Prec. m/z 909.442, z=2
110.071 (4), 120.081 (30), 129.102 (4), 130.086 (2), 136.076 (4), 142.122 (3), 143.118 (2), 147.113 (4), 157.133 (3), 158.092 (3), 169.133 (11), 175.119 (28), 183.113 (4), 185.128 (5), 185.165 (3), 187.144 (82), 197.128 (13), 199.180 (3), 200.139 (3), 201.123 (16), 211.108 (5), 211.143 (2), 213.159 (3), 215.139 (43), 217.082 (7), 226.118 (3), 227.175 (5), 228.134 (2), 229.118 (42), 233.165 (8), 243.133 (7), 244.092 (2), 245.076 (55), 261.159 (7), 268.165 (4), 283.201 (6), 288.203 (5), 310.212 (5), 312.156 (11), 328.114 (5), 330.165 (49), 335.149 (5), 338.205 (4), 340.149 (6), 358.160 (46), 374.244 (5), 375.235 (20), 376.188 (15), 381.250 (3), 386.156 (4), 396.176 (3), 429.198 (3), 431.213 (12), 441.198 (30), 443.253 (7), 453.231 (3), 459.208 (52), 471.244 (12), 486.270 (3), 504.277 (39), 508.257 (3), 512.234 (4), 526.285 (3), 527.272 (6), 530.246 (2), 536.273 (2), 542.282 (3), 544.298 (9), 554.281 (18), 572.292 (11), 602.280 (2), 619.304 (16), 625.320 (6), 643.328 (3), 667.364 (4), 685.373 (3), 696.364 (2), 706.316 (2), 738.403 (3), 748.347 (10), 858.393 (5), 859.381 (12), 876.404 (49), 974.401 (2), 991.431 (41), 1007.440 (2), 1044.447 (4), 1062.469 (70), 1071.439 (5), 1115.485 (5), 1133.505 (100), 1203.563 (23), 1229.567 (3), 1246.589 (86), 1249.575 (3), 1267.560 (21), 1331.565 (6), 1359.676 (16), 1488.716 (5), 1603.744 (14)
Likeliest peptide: TIDEILAADQEDESLR, confident, 99%
Calculated mass: 1816.8691 Da | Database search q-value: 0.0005 | Measured neutral mass: 1816.869 Da | Order not fixed by the main ion series: T1-I2
Marked peaks: 157.133 [internal LA-CO] | 158.092 [y1-NH3] | 175.119 [y1] | 183.113 [internal SL-H2O] | 185.128 [internal LA] | 187.144 [a2] | 197.128 [b2-H2O] | 199.180 [internal IL-CO] | 201.123 [internal SL] | 215.139 [b2] | 217.082 [internal ES] | 227.175 [internal IL] | 229.118 [internal ID] | 243.133 [internal EI] | 244.092 [internal DQ] | 245.076 [internal DE] | 288.203 [y2] | 312.156 [b3-H2O] | 330.165 [b3] | 340.149 [internal IDE-H2O] | 358.160 [internal IDE] | 375.235 [y3] | 431.213 [a4] | 441.198 [b4-H2O] | 459.208 [b4] | 471.244 [internal IDEI] | 486.270 [y4-H2O] | 504.277 [y4] | 544.298 [a5] | 554.281 [b5-H2O] | 572.292 [b5] | 602.280 [y5-NH3] | 619.304 [y5] | 667.364 [b6-H2O] | 685.373 [b6] | 738.403 [b7-H2O] | 748.347 [y6] | 858.393 [y7-H2O] | 859.381 [y7-NH3] | 876.404 [y7] | 974.401 [y8-NH3] | 991.431 [y8] | 1062.469 [y9] | 1133.505 [y10] | 1229.567 [y11-NH3] | 1246.589 [y11] | 1359.676 [y12] | 1488.716 [y13] | 1603.744 [y14]

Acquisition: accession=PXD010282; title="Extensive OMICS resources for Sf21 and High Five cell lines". The study's record names Spodoptera frugiperda and Trichoplusia ni. Sample conditions: strain: Sf21; material: cells; extract: tryptic peptides, high pH reversed-phase prefractionated; method: MaxQuant Andromeda peak list, HCD FTMS. The protease used was trypsin. Multiply charged fragments may be listed at their singly charged m/z, since the data were charge-deconvoluted.